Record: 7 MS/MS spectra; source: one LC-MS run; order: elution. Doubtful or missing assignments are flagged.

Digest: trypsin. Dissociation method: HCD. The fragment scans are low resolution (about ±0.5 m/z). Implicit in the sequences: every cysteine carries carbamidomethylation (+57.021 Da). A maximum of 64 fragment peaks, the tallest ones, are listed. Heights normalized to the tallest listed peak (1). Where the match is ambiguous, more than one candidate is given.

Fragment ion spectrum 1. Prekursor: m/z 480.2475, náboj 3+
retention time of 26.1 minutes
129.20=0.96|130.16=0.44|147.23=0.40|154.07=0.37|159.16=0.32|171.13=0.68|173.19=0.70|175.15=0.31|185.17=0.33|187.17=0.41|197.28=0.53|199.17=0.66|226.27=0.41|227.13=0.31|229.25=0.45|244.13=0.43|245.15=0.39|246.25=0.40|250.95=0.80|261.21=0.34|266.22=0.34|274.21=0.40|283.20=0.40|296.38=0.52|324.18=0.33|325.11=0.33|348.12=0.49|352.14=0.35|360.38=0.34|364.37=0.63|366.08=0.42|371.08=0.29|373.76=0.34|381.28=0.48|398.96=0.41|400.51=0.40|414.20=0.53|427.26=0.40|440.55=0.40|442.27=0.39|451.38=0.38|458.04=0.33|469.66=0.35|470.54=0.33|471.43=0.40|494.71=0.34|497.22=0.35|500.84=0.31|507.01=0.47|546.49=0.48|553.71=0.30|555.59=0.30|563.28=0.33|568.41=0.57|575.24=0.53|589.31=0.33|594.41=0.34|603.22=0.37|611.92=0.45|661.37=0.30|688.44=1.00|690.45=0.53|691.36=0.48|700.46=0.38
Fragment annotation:
* 507.01 = y9++
* 611.92 = y11++
* 147.23 = y1
* 427.26 = b4
* 261.21 = y2
* 563.28 = y10++
* 589.31 = y5
Plausible peptides:
1. ESPLHGTQNTINK - 0.85
Mods: none
Calculated monoisotopic mass: 1437.7212 Da

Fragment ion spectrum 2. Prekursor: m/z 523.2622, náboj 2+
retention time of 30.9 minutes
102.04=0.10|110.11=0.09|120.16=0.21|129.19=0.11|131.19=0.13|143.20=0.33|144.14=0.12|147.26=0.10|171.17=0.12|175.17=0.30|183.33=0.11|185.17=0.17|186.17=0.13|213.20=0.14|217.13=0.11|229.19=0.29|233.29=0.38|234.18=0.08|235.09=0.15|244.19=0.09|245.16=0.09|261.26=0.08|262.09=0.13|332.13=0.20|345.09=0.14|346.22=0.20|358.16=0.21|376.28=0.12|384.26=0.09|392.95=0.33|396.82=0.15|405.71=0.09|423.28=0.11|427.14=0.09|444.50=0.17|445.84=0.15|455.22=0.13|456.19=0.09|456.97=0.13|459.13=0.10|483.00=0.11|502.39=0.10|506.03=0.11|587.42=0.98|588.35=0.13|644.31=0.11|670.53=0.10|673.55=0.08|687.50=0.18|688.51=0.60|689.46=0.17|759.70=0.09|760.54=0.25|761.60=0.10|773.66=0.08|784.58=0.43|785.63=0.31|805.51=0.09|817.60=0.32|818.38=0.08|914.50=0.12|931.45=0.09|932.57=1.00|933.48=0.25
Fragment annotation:
* 587.42 = b6
* 784.58 = y8
* 392.95 = y8++
* 175.17 = y1
* 358.16 = b3-H2O
* 120.16 = F immonium
* 262.09 = b2
* 588.35 = b6 isotope
* 376.28 = b3
* 644.31 = b7
* 670.53 = y7
* 245.16 = b2-NH3
* 931.45 = y9
* 244.19 = b2-H2O
Plausible peptides:
1. NFNGGPGLNR - 0.70

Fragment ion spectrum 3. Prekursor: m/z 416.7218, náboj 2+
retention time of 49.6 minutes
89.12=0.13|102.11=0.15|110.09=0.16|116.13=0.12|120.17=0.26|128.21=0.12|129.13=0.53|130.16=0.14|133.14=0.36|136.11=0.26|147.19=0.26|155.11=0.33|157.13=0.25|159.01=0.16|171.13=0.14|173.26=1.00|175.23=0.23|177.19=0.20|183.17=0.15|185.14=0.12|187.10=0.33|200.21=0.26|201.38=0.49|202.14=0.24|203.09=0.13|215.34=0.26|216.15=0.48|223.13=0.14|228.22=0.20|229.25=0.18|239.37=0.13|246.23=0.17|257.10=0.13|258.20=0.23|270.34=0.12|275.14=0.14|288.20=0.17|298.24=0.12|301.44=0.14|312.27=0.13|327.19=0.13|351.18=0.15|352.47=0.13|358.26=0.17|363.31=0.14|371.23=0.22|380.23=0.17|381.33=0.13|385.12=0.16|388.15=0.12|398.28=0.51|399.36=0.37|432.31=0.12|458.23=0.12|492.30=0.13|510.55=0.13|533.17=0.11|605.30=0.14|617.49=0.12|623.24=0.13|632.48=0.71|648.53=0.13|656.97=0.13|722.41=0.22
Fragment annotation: no assignments
Plausible peptides: no reliable match

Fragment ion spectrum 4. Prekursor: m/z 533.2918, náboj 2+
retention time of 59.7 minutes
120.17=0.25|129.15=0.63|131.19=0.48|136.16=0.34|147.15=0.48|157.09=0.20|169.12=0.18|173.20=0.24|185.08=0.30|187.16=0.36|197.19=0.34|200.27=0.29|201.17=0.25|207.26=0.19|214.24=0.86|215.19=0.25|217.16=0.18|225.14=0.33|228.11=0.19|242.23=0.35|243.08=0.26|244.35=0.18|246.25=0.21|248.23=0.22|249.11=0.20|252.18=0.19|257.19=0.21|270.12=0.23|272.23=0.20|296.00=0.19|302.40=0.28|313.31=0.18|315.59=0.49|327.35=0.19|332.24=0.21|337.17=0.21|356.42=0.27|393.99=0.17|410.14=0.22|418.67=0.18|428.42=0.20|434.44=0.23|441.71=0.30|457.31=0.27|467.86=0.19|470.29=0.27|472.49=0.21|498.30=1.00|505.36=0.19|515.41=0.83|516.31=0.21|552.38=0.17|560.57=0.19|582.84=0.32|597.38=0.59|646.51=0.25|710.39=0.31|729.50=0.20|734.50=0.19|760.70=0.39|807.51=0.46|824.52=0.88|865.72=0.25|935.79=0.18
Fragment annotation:
* 498.30 = y4
* 824.52 = y7
* 214.24 = a2
* 129.15 = y1-H2O
* 597.38 = y5
* 147.15 = y1
* 242.23 = b2
* 225.14 = b2-NH3
* 710.39 = y6
* 120.17 = F immonium
Plausible peptides:
1. LQNIVGM(+15.99)FK - 0.95
Mods: oxidation on M7
Calculated monoisotopic mass: 1064.5689 Da

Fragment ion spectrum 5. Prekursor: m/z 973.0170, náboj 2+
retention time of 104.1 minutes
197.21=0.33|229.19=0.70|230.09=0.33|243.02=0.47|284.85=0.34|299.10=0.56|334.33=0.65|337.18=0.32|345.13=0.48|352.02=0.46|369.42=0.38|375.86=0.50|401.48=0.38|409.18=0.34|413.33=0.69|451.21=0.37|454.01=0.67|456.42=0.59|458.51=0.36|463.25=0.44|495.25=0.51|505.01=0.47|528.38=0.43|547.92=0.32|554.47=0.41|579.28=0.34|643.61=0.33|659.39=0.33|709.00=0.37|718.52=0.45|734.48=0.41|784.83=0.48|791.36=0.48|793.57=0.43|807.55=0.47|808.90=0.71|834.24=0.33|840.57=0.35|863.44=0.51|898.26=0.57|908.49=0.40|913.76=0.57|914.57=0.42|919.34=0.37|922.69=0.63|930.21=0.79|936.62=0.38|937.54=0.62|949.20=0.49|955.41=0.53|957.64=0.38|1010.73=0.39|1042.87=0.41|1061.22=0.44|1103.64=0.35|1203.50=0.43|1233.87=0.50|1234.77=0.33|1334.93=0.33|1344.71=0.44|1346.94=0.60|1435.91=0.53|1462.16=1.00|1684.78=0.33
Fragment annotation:
* 1346.94 = y13
* 1233.87 = y12
* 1234.77 = y12 isotope
Plausible peptides:
1. ELGVSIIDGFTPVAVEGNK - 0.40
2. EAQAKALNISM(+15.99)QREIAR - 0.05
Another sequence also explains some of the peaks.

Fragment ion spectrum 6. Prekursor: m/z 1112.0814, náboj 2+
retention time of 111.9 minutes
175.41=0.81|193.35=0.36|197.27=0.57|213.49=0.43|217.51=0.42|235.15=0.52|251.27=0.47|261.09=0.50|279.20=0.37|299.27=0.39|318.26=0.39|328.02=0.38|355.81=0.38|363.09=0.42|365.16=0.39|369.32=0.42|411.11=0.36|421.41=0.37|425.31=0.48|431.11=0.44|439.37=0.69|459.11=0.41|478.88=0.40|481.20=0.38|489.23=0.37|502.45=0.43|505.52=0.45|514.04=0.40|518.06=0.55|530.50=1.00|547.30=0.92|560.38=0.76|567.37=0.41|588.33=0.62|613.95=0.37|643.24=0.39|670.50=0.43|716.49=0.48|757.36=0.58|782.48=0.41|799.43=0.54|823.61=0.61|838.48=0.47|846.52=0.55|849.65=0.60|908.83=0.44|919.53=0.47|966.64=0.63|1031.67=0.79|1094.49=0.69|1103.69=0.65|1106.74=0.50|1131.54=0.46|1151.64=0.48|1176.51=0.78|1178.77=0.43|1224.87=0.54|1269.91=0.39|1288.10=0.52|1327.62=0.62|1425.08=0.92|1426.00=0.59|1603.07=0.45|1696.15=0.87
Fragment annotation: no assignments
Plausible peptides: unidentified

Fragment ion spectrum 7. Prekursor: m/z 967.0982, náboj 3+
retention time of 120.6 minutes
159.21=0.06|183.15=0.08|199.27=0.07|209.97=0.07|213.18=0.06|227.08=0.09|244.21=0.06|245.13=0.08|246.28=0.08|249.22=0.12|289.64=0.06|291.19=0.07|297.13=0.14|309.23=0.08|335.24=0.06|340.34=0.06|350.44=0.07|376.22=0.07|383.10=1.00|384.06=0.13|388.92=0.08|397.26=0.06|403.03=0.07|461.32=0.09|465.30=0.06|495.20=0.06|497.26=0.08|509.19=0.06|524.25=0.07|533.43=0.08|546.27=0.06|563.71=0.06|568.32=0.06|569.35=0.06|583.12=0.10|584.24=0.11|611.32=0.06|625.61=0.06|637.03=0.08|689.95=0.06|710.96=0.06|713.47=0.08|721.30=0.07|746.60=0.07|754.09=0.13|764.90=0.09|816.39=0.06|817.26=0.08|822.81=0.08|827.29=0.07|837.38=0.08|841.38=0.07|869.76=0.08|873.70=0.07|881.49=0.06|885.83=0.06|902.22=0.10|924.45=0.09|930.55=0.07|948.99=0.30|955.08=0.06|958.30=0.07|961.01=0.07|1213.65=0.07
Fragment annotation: no assignments
Plausible peptides: none found